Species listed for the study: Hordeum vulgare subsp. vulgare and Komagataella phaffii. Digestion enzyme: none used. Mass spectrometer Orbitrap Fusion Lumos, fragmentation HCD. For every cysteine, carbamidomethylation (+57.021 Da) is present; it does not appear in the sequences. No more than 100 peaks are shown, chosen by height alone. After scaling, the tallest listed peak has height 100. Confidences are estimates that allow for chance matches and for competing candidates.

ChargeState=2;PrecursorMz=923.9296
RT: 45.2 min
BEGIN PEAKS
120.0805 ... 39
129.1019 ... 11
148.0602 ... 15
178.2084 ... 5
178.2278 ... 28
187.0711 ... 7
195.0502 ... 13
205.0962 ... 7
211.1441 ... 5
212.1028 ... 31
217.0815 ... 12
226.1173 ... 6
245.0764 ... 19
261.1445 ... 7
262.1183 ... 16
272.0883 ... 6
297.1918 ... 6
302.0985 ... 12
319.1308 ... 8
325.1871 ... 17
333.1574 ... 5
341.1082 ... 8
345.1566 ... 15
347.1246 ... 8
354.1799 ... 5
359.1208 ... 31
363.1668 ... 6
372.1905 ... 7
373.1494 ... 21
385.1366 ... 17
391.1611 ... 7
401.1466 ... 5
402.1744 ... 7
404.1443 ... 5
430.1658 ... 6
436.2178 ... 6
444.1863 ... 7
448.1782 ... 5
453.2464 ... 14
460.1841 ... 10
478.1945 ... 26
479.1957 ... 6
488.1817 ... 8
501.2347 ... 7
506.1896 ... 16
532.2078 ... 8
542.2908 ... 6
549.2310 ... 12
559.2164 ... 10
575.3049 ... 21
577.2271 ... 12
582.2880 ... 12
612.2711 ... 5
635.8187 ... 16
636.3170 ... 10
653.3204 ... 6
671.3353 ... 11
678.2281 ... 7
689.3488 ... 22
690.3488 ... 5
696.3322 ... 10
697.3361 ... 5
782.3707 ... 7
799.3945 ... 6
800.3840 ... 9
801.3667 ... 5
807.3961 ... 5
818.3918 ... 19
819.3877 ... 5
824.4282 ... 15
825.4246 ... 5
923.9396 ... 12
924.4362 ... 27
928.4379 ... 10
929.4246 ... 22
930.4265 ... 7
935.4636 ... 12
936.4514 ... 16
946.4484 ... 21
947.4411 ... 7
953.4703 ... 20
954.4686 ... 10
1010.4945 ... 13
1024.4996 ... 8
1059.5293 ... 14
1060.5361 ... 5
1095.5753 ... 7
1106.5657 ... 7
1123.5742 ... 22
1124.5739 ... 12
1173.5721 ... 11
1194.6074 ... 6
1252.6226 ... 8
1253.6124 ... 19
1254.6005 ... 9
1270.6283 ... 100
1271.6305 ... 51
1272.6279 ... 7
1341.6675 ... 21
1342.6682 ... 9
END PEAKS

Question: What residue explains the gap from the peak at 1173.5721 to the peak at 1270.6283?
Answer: The gap comes to 97.0562. The residue that fits is proline (P), residue mass 97.0528.

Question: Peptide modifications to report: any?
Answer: The answer is no.

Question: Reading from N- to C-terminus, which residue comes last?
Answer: It is glutamate (E).

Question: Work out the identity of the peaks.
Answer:
148.06  y1 +E
261.14  y2 +L
575.30  y5 +KEG
689.35  y6 +N
818.39  y7 +E
946.45  y8 +Q
1059.53  y9 +I
1173.57  y10 +N
1270.63  y11 +P
635.82  y11^2+
1341.67  y12 +A
671.34  y12^2+
245.08  b2 +DE
302.10  b3 +G
359.12  b4 +G
506.19  b5 +F
577.23  b6 +A
800.38  y7-H2O
801.37  y7-NH3
928.44  y8-H2O
929.42  y8-NH3
1252.62  y11-H2O
1253.61  y11-NH3
341.11  b4-H2O
488.18  b5-H2O
559.22  b6-H2O
217.08  a2
478.19  a5
549.23  a6
187.07  int. EG
205.10  int. GF
212.10  int. PN
262.12  int. GGF
325.19  int. PNI
333.16  int. GGFA
354.18  int. ENK-H2O
372.19  int. ENK
391.16  int. EGGF
453.25  int. PNIQ
501.23  int. ENKE
582.29  int. PNIQE
696.33  int. PNIQEN
120.08  F immonium
479.20  a5 isotope
636.32  y11^2+ isotope
690.35  y6 isotope
697.34  int. PNIQEN isotope
819.39  y7 isotope
930.43  y8-NH3 isotope
1060.54  y9 isotope
1271.63  y11 isotope
1272.63  y11 2nd isotope
1342.67  y12 isotope

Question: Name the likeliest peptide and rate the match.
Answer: DEGGFAPNIQENKEGLE, almost certain, 99%

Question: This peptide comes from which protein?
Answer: phosphopyruvate hydratase (F2D4W3, Hordeum vulgare), residues 218 to 234; it is shared, with other genes numbering 5.

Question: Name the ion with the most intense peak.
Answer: The peak at m/z 1270.6283 is the ion y11, which here means the last 11 residues (PNIQENKEGLE), charge 1+.